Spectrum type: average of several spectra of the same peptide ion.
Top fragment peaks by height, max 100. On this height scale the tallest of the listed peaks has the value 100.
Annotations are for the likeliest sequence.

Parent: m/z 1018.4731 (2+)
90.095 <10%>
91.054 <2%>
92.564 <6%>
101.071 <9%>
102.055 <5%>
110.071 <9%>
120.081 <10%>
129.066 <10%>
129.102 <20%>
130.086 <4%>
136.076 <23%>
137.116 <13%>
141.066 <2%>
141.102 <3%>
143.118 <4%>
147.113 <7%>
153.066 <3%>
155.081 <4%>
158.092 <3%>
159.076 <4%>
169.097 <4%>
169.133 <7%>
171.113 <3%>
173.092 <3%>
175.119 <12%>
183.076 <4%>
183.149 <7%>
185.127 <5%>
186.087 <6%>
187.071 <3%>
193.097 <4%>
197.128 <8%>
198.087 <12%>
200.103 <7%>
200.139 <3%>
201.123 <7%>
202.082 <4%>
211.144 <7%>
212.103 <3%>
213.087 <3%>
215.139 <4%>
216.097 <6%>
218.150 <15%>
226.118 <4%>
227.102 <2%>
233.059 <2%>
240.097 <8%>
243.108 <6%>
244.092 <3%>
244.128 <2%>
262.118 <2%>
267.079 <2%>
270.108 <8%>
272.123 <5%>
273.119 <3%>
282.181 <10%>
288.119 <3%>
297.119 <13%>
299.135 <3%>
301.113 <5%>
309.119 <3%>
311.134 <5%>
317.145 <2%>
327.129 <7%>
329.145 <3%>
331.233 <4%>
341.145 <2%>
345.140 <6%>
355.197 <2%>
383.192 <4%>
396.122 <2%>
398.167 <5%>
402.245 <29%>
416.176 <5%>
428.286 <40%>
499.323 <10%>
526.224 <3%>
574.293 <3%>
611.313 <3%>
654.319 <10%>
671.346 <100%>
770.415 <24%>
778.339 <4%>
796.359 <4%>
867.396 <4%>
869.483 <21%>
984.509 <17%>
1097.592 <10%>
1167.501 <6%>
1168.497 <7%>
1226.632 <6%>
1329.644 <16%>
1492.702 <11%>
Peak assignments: y1 +R 175.119, y3 +LN 402.245, y5 +GD 574.293, y6 +P 671.346, y7 +V 770.415, y8 +V 869.483, y9 +D 984.509, y10 +L 1097.592, y11 +E 1226.632, y12 +C 1329.644, y13 +Y 1492.702, b3 +GSA 216.097, b4 +E 345.140, b5 +A 416.176, y1-17 158.092, y6-17 654.319, b3-18 198.087, b4-18 327.129, b5-18 398.167, b6-18 526.224, a4 317.145, int. SA-18 141.066, int. PG 155.081, int. SA 159.076, int. VP-28 169.133, int. VP 197.128, int. AQ 200.103, int. CE 233.059, int. YC 267.079, int. PGD 270.108, int. AEA 272.123, int. SAE 288.119, int. EAQ-18 311.134, int. EAQ 329.145, int. PGDL 383.192, int. YCE 396.122, Imm-Q 101.071, Imm-E 102.055, Imm-Y 136.076
Sequence: GSAEAQYCELDVVPGDLNR
Estimated confidence: 0.99
Runners-up: none
Modifications: none | Elemental formula: C85H134N24O32S | Intensity explained: 55% | Bond coverage: 14 of 18 | From protein: D-alanyl-D-alanine carboxypeptidase DacB (dacB, P24228) | Protein's organism: Escherichia coli | Residues whose order the peaks leave open: G1-A3, G15-D16, L17-N18

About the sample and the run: The sample is from Escherichia coli. Note that fragmentation was by HCD.